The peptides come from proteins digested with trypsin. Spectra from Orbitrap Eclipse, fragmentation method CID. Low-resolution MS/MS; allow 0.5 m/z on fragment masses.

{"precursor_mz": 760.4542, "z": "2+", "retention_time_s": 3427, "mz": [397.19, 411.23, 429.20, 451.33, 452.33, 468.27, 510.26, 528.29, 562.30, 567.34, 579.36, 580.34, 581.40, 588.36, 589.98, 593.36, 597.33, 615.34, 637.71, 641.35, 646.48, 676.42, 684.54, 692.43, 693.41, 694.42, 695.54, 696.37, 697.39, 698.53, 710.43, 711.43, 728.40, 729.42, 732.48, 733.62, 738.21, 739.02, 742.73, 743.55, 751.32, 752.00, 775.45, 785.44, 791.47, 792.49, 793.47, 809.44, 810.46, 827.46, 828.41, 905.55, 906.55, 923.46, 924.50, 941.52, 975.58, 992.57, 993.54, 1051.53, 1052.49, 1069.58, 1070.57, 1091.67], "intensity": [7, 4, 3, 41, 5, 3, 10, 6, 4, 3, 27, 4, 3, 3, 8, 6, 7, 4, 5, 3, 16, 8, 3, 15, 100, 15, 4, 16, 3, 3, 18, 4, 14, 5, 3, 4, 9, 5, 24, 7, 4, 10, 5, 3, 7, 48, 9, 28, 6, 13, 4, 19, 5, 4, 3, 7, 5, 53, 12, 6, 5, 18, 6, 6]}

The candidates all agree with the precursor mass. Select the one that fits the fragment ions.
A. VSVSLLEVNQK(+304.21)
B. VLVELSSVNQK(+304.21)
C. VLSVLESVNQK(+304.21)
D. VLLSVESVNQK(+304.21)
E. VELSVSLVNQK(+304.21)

Option E. Totals of matched b and y ions: 9 for A, 10 for B, 10 for C, 10 for D and 17 for E.

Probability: 99%
Peak assignments:
451.33	y1
579.36	y2
693.41	y3
792.49	y4
905.55	y5
992.57	y6
1091.67	y7
646.48	y9++
429.20	b4
528.29	b5
615.34	b6
728.40	b7
827.46	b8
941.52	b9
1069.58	b10
562.30	y2-NH3
676.42	y3-NH3
775.45	y4-NH3
975.58	y6-NH3
411.23	b4-H2O
510.26	b5-H2O
597.33	b6-H2O
710.43	b7-H2O
809.44	b8-H2O
923.46	b9-H2O
1051.53	b10-H2O
452.33	y1 13C
580.34	y2 13C
694.42	y3 13C
711.43	b7-H2O 13C
729.42	b7 13C
793.47	y4 13C
810.46	b8-H2O 13C
828.41	b8 13C
906.55	y5 13C
993.54	y6 13C
1070.57	b10 13C